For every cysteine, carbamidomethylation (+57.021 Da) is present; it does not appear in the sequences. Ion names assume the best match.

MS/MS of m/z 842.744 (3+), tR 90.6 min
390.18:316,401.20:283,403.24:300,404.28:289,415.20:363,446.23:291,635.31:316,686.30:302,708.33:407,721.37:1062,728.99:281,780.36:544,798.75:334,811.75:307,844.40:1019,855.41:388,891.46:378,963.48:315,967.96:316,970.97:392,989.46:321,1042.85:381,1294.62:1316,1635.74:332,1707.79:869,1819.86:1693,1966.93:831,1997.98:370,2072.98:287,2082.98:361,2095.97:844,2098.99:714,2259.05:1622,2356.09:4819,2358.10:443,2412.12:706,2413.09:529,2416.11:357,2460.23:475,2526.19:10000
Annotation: 721.37 y6 | 891.46 y8 | 446.23 y8²⁺ | 1819.86 y16 | 1966.93 y17 | 2095.97 y18 | 2259.05 y19 | 2356.09 y20 | 2413.09 y21 | 1294.62 b11 | 1635.74 b14 | 2072.98 b19 | 2526.19 p
First choice: LGPYEFICTGRPDEGIPAVCFK, 0.90
Formula: C114H172N28O33S2 | Calculated mass: 2525.2083 Da | Backbone bonds with an ion: 10 of 21 | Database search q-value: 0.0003 | Neutral mass: 2525.210 Da

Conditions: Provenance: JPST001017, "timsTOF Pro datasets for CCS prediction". Taxon: Escherichia coli. Protease used: trypsin. Measurements were performed with timsTOF Pro as the instrument.